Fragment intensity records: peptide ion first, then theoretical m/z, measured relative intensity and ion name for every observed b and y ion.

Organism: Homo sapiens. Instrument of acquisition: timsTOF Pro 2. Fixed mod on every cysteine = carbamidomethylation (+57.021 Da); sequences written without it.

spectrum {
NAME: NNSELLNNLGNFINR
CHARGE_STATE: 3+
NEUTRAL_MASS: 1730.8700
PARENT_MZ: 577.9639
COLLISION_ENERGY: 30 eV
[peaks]
289.162 [0.38] "y2"
316.125 [0.50] "b3"
402.246 [0.59] "y3"
417.235 [0.71] "y7^2"
445.168 [0.45] "b4"
549.314 [0.49] "y4"
558.252 [0.49] "b5"
663.357 [0.40] "y5"
671.336 [0.51] "b6"
720.379 [1.00] "y6"
785.379 [0.32] "b7"
833.463 [0.12] "y7"
899.422 [0.26] "b8"
947.506 [0.41] "y8"
1012.506 [0.31] "b9"
}

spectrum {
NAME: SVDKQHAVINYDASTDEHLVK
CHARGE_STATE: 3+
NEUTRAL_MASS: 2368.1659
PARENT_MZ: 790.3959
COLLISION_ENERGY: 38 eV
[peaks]
348.177 [0.92] "b6^2"
383.696 [0.74] "b7^2"
430.230 [0.38] "b4"
433.230 [0.88] "b8^2"
464.740 [0.59] "y8^2"
489.772 [0.58] "b9^2"
496.324 [0.50] "y4"
500.259 [0.64] "y9^2"
546.793 [0.86] "b10^2"
557.772 [0.61] "y10^2"
558.288 [0.34] "b5"
625.367 [0.27] "y5"
628.325 [0.33] "b11^2"
639.304 [0.55] "y11^2"
685.839 [1.00] "b12^2"
695.347 [0.39] "b6"
696.326 [0.73] "y12^2"
721.357 [0.44] "b13^2"
740.394 [0.26] "y6"
752.868 [0.51] "y13^2"
766.384 [0.49] "b7"
802.402 [0.50] "y14^2"
815.397 [0.73] "b15^2"
841.441 [0.71] "y7"
865.453 [0.24] "b8"
906.450 [0.64] "y16^2"
928.473 [0.68] "y8"
937.432 [0.46] "b17^2"
970.479 [0.71] "y17^2"
978.537 [0.39] "b9"
999.511 [0.32] "y9"
1092.040 [0.27] "y19^2"
1092.580 [0.34] "b10"
1114.537 [0.42] "y10"
1277.601 [0.21] "y11"
1391.644 [0.09] "y12"
}

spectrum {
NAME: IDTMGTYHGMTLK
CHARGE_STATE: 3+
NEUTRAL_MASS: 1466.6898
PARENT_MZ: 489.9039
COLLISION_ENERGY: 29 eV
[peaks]
229.118 [0.27] "b2"
260.197 [0.25] "y2"
330.166 [0.08] "b3"
343.686 [0.34] "y6^2"
361.245 [0.32] "y3"
425.218 [0.47] "y7^2"
460.203 [0.16] "b8^2"
475.742 [0.21] "y8^2"
492.285 [0.49] "y4"
504.253 [0.49] "y9^2"
549.307 [0.22] "y5"
554.234 [0.12] "b10^2"
569.773 [0.54] "y10^2"
619.276 [0.14] "b6"
620.297 [0.41] "y11^2"
677.810 [0.73] "y12^2"
686.365 [0.26] "y6"
849.429 [0.28] "y7"
919.398 [0.15] "b8"
950.476 [0.23] "y8"
1007.498 [1.00] "y9"
1107.460 [0.26] "b10"
1138.538 [0.24] "y10"
1208.507 [0.04] "b11"
}

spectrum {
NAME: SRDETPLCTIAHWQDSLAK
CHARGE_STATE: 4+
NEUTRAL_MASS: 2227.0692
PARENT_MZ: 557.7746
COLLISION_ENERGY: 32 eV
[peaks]
488.210 [0.85] "b4"
492.749 [1.00] "y8^2"
533.293 [0.70] "y5"
589.258 [0.90] "b5"
661.352 [0.91] "y6"
715.348 [0.59] "y12^2"
799.394 [0.06] "b7"
820.417 [0.71] "y14^2"
1055.527 [0.07] "y9"
}

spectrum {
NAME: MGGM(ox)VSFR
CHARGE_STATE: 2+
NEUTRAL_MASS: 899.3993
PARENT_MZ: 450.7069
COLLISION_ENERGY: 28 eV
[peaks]
246.091 [0.28] "b3"
322.187 [0.31] "y2"
393.126 [0.28] "b4"
409.219 [0.69] "y3"
492.194 [0.22] "b5"
508.288 [0.54] "y4"
579.227 [0.07] "b6"
655.323 [0.35] "y5"
712.345 [0.46] "y6"
726.295 [0.26] "b7"
769.366 [1.00] "y7"
}